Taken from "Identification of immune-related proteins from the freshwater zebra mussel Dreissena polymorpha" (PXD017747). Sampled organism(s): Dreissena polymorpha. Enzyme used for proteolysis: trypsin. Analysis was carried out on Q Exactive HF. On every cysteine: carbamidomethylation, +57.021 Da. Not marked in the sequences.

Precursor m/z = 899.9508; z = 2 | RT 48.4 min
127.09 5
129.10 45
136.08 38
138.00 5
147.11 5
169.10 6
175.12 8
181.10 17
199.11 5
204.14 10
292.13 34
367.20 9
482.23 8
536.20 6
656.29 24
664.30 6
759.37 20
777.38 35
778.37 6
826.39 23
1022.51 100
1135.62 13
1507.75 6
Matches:
#1 YQEDKLPVGISSDYGK: near certain
Calculated monoisotopic mass: 1797.8785 Da | Error: +4.8 ppm | Intensity explained: 88% | Bonds covered: 10 of 15 | From protein: Malectin domain-containing protein (DPMN_010685, A0A9D4N2H7) | Position in protein: 60-75 | Organism: Dreissena polymorpha
Fragment ions:
  129.10 y1-H2O
  136.08 Imm-Y
  147.11 y1
  204.14 y2
  292.13 b2
  367.20 y3
  482.23 y4
  536.20 b4
  656.29 y6
  664.30 b5
  759.37 b6-H2O
  777.38 b6
  826.39 y8
  1022.51 y10
  1135.62 y11
  1507.75 y14